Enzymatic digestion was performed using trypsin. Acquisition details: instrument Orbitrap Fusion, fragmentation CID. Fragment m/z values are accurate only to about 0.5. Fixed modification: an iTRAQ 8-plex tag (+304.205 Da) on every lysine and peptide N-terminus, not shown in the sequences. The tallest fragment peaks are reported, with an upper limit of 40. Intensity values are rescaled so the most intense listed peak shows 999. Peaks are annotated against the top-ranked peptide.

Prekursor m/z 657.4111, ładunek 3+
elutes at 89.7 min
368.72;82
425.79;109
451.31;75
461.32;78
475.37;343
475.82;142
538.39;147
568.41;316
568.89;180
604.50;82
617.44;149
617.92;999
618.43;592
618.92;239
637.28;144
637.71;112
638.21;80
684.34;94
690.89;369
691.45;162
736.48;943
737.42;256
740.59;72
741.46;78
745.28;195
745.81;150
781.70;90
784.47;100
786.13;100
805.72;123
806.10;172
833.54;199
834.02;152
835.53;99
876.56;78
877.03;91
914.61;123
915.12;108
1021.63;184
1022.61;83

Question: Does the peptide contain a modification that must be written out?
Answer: Nope.

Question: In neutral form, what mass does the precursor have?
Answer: 1969.211 Da, where the mass equals 3 times (m/z − 1.00728).

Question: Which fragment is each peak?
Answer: 451.31: y1, 736.48: y4, 368.72: y4^2, 835.53: y5, 1021.63: y6, 617.44: y8^2, 425.79: b2^2, 475.37: b3^2, 568.41: b4^2, 833.54: b2-NH3, 1022.61: y6 13C

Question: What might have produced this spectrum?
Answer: KLVWVPSTK, 0.99